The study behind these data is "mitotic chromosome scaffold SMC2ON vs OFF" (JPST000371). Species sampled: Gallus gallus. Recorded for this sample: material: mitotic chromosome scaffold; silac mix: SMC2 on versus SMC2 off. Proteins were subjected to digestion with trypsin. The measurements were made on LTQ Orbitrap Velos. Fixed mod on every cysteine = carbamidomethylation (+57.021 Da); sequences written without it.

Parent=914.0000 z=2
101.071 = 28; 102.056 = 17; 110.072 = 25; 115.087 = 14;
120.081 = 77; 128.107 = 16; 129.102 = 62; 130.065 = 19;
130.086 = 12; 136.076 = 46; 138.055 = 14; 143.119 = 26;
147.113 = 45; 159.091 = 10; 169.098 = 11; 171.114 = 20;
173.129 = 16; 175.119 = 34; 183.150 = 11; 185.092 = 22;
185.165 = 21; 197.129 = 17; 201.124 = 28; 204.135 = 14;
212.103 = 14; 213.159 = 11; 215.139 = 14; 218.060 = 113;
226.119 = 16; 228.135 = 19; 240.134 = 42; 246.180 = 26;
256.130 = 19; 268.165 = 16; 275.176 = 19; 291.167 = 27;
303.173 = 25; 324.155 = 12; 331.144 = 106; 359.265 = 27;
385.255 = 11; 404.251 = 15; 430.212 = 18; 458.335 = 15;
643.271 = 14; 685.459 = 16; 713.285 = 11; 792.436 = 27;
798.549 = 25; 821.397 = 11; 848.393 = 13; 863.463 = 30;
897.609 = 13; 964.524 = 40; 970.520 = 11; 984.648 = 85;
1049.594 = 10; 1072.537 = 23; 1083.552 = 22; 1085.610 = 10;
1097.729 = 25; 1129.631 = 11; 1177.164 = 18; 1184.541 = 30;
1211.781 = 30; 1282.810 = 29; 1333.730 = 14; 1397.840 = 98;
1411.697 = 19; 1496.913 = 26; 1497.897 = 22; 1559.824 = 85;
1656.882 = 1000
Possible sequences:
1. GLPPEGFDVLLDVALSGK (90%)
Modifications: none; Calculated mass: 1825.9826 Da; Precursor error: +1.6 ppm; Backbone bonds with an ion: 8 of 17; Protein: Centromere protein I (CENPI, Q8AYS7); Organism: Gallus gallus; Order taken from the database: G1-L2, P4-E5, G6-F7, D8-A14
Explained peaks:
y16 1656.882
y15 1559.824
imm(F) 120.081
y1-H2O 129.102
y1 147.113
LS internal 201.124
y3 291.167
a2 143.119
VL-CO internal 185.165
b2 171.114
imm(E) 102.056
LS-CO internal 173.129
b3 268.165
y4 404.251
y2 204.135
y13 1333.730
PPEGFD internal 643.271
y1-NH3 130.086
PPE internal 324.155
y11 1129.631
VL internal 213.159